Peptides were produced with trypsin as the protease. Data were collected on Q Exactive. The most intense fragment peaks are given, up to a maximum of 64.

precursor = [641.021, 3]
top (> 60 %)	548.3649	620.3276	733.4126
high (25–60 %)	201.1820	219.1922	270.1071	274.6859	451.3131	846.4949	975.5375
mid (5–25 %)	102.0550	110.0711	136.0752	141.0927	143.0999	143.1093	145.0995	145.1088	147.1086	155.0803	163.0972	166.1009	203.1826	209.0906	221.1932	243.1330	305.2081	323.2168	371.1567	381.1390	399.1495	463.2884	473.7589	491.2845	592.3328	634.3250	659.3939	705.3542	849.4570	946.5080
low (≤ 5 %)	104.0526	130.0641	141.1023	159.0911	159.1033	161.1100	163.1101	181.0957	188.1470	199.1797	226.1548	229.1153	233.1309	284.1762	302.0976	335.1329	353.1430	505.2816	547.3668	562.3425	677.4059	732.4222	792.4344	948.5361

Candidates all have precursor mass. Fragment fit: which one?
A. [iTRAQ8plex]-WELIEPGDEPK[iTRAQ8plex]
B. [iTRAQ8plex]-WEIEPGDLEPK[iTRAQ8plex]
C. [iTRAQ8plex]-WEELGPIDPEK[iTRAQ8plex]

Candidate A. Count the b and y ions that match: 13 for A, 7 for B and 5 for C.

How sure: near certain
Peaks accounted for: 102.0550: imm E, 155.0803: int(PG), 159.0911: imm W, 243.1330: int(EL), 270.1071: int(PGD), 274.6859: y2^2, 302.0976: int(GDE), 305.2081: whole tag, 399.1495: int(EPGD), 451.3131: y1, 463.2884: a1, 473.7589: y6^2, 491.2845: b1, 548.3649: y2, 592.3328: a2, 620.3276: b2, 659.3939: y3-H2O, 677.4059: y3, 733.4126: b3, 792.4344: y4, 846.4949: b4, 849.4570: y5, 946.5080: y6, 975.5375: b5